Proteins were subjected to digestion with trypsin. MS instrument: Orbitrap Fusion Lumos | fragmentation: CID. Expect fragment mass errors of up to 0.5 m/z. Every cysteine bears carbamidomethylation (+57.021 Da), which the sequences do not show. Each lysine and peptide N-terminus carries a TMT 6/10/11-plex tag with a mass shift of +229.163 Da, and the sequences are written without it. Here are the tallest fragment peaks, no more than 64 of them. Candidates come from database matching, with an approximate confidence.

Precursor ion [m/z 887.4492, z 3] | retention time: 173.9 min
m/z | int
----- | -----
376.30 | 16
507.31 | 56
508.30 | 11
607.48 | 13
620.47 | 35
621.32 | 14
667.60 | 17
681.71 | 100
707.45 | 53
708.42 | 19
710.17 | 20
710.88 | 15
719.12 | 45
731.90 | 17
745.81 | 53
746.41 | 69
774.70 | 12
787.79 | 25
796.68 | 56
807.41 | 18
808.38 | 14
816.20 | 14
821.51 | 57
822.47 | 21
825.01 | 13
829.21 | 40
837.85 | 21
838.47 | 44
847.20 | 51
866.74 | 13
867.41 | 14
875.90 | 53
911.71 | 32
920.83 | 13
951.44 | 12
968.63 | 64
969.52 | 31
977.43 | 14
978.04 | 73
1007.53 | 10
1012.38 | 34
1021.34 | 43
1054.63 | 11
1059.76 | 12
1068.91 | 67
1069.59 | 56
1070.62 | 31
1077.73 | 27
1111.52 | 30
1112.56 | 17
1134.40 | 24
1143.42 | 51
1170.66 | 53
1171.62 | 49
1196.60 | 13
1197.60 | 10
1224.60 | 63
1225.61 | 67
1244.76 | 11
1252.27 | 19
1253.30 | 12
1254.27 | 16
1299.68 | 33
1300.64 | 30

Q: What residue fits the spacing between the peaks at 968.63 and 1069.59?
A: The gap amounts to 100.96; the matching residue is threonine (T) at residue mass 101.05.

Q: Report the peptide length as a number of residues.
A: Residue count: 19.

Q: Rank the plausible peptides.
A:
1. FLGMESCGIHETTFNSIMK, probability 99%

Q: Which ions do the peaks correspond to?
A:
376.30  y1
507.31  y2
620.47  y3
707.45  y4
821.51  y5
968.63  y6
1069.59  y7
1170.66  y8
1299.68  y9
719.12  y10^2
807.41  b5
1054.63  b7
1111.52  b8
1224.60  b9
681.71  b10^2
745.81  b11^2
796.68  b12^2
847.20  b13^2
920.83  b14^2
977.43  b15^2
1021.34  b16^2
1077.73  b17^2
1143.42  b18^2
508.30  y2+i
621.32  y3+i
708.42  y4+i
822.47  y5+i
969.52  y6+i
1070.62  y7+i
1112.56  b8+i
1171.62  y8+i
1300.64  y9+i

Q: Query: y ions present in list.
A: y1, y2, y3, y4, y5, y6, y7, y8, y9 and y10.